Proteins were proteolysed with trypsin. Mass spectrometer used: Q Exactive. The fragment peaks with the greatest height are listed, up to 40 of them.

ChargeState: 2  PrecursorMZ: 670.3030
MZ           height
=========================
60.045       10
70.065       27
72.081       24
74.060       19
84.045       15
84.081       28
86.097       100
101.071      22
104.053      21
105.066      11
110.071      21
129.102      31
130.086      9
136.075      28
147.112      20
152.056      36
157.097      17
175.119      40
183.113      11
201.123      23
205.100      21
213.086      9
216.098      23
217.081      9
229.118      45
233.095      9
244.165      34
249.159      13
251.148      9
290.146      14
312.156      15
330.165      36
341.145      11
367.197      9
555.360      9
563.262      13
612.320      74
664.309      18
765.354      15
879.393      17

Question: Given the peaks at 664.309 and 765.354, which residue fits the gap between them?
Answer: Gap 101.045: threonine (T), residue mass 101.048.

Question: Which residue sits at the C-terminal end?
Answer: Arginine (R).

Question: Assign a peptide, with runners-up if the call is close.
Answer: LDTMNTTC(+71.04)VDR, almost certain

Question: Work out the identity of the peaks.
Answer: 175.119 [y1] | 290.146 [y2] | 563.262 [y4] | 664.309 [y5] | 765.354 [y6] | 879.393 [y7] | 229.118 [b2] | 330.165 [b3] | 312.156 [b3-H2O] | 201.123 [a2] | 205.100 [int TM-CO] | 216.098 [int NT] | 217.081 [int DT] | 233.095 [int TM] | 72.081 [V immonium] | 74.060 [T immonium] | 86.097 [L/I immonium] | 104.053 [M immonium]

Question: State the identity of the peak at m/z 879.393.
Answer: m/z 879.393 = y7; the last 7 residues (NTTCVDR), charge 1+.

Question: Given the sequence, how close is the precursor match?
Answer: The calculated m/z comes out at 670.3027, for an error of +0.5 ppm.